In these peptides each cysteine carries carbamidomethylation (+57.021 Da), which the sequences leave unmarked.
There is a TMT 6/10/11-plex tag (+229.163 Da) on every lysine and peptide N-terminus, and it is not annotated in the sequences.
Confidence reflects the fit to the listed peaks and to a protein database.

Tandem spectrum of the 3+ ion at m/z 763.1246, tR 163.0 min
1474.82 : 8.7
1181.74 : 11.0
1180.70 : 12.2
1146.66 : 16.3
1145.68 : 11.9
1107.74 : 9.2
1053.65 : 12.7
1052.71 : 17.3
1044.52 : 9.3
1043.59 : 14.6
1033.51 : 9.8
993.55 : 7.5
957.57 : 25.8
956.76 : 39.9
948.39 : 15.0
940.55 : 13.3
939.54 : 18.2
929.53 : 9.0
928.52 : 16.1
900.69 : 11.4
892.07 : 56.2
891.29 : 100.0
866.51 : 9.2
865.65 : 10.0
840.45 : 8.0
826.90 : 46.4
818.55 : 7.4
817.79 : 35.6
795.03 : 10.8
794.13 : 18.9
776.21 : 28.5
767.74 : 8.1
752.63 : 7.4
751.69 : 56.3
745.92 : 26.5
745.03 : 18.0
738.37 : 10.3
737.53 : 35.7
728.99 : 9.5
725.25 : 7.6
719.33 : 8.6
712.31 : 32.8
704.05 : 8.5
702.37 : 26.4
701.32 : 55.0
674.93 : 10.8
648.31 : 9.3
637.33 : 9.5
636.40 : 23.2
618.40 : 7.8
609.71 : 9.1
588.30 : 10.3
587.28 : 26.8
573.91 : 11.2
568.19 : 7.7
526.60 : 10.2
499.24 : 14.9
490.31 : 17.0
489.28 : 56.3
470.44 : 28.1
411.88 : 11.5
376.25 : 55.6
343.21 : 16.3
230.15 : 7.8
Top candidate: LPLTWVLQNQQTFLK
Certainty: confident, 99%
Next best: n/a
Chemical formula: C103[13C]8H177N23[15N]2O26
Calculated monoisotopic mass: 2286.3506 Da
Error: +0.6 ppm
Intensity explained: 53%
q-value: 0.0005
Observed mass: 2286.352 Da
Order taken from the database: P2-T4
Marked peaks: b13-H2O^2+ 891.29 | y2 489.28 | y1 376.25 | b12^2+ 826.90 | b14^2+ 956.76 | y4 737.53 | y11^2+ 817.79 | b10^2+ 712.31 | b11^2+ 776.21 | b6^2+ 470.44 | y3 636.40 | b6 939.54 | b7 1052.71 | y2 13C 490.31 | b1 343.21 | b6 13C 940.55 | b7 13C 1053.65 | b8 1180.70 | b8 13C 1181.74 | y9^2+ 674.93 | y4 13C 738.37 | y5 865.65 | y3 13C 637.33 | b9^2+ 648.31 | y7 1107.74 | b5 840.45 | y6 993.55

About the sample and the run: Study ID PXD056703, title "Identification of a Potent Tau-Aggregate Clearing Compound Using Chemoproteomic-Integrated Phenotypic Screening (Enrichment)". Origin (species): Homo sapiens. Sample details: strain: SH-SY5Y; material: cell lysate; extract: streptavidin enrichment of probe-labelled proteins. Digestion of the proteins employed trypsin. The mass spectrometer used was Orbitrap Fusion Lumos, with CID as the fragmentation method. MS2 resolution: low (0.5 m/z tolerance).